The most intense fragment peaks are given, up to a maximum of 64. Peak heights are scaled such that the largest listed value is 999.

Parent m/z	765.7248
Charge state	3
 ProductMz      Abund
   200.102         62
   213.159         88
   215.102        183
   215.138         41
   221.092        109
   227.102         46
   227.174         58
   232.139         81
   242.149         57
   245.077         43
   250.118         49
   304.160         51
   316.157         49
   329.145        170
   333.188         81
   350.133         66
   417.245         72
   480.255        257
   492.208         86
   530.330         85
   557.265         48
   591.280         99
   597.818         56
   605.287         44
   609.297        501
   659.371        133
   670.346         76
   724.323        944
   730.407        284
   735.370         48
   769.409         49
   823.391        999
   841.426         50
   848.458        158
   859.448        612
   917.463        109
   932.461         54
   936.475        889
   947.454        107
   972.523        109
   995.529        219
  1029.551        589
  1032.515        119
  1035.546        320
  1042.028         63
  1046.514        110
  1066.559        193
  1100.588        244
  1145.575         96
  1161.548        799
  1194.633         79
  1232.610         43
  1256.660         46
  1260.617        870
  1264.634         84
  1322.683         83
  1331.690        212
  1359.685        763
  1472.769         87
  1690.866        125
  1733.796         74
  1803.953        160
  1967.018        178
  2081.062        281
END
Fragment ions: 823.391 (y7) | 724.323 (y6) | 936.475 (y8) | 1260.617 (b11) | 1161.548 (b10) | 1359.685 (b12) | 609.297 (y5) | 1035.546 (y9) | 2081.062 (y18) | 480.255 (y4) | 1331.690 (a12) | 215.102 (b2) | 1967.018 (y17) | 329.145 (b3) | 1803.953 (y16) | 1690.866 (y15) | 1032.515 (b9) | 213.159 (internal IV) | 1472.769 (b13) | 492.208 (b4) | 333.188 (y3) | 232.139 (y2) | 316.157 (y3-NH3) | 605.287 (b5) | 245.077 (internal DE)
Possible peptides:
1) DVNYIVRGDEVVIVDEFTGR [0.99]
Precursor error: -0.7 ppm
Matched intensity: 64%
Bonds covered: 14 of 19
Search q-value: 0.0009
Order not fixed by the main ion series: D1-V2, V6-D9, G19-R20

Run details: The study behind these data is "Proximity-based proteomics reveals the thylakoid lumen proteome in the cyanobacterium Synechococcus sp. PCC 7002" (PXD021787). Species listed for the study: Synechococcus sp. and Picosynechococcus sp. PCC 7002. The sample: strain: PCC 7002; material: cells; medium: A+ medium, 37 °C, continuous light; treatment: biotin-phenol 2.5 mM 30 min then H2O2 10 mM 1 min (APEX2 labelling); extract: streptavidin enrichment of biotinylated proteins, on-bead trypsin digest. Digestion protease: trypsin. Instrument = Q Exactive HF-X. Fragments with a clear isotope pattern were recalculated as singly charged ions.